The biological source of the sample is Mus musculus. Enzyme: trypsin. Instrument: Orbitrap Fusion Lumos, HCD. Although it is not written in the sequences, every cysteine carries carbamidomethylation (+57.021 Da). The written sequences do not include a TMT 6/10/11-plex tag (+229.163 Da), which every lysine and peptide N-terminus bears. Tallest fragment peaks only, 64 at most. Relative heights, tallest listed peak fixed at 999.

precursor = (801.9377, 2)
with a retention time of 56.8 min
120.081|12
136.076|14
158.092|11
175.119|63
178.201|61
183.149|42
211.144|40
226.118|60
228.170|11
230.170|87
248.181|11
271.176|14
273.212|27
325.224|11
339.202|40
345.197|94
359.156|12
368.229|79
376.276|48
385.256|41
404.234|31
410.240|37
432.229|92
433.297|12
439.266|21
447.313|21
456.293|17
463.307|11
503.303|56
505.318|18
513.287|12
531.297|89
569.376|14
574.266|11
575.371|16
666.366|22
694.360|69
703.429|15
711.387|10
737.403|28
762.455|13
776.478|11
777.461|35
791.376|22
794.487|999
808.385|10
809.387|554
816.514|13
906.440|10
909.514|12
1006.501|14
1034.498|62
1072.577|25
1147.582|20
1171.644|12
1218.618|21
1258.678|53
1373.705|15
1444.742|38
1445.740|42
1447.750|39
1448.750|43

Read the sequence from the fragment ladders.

Neutral mass 1601.861 Da (precursor m/z 801.9377, 2+).

Start at 19.018 (water plus a proton) and follow the y series from the C-terminus:
y1 175.119: +156.101 = R
y3 385.256: +210.137 = a gap that may be L/I + P (this step gives no order)
y4 456.293: +71.037 = A
y5 569.376: +113.083 = L/I
y7 794.487: +225.111 = a gap that may be P + Q (this step gives no order)
y8 909.514: +115.027 = D
y9 1072.577: +163.063 = Y
y10 1171.644: +99.067 = V
y11 1258.678: +87.034 = S
The last y ion falls 344.19 short of MH+, which corresponds to D with the terminal +229.16

Stepping through the b ions from the N-terminus, beginning from a proton (1.007):
b1 345.197: +344.190 = D with the terminal +229.16
b2 432.229: +87.032 = S
b3 531.297: +99.068 = V
b4 694.360: +163.063 = Y
b5 809.387: +115.027 = D
b6 906.440: +97.053 = P
b7 1034.498: +128.058 = Q
b8 1147.582: +113.084 = L/I
b9 1218.618: +71.036 = A
Between the last b ion and the whole peptide (MH+ - H2O): 366.24 = a gap, left open

Result: DSVYDPQLA<gap 210.137>R, incomplete where a mass is shown. L stands for leucine or isoleucine, which have the same mass.

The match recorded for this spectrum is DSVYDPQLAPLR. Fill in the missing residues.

The gap of 210.137 is PL, calculated 210.137.
Peptide mass: 1601.862 Da (calculated).

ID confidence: 99%
Interpreted peaks: immonium Y 136.076; y1-NH3 158.092; y1 175.119; PL-CO internal 183.149; PL internal 211.144; PQ internal 226.118; cleaved tag 230.170; y2-NH3 271.176; PQL internal 339.202; b1 345.197; y3-NH3 368.229; y3 385.256; a2 404.234; PQLA internal 410.240; b2 432.229; y4-NH3 439.266; y4 456.293; a3 503.303; b3-H2O 513.287; b3 531.297; y5 569.376; a4 666.366; b4 694.360; y7-NH3 777.461; b5-H2O 791.376; y7 794.487; b5 809.387; b6 906.440; y8 909.514; a7 1006.501; b7 1034.498; y9 1072.577; b8 1147.582; y10 1171.644; b9 1218.618; y11 1258.678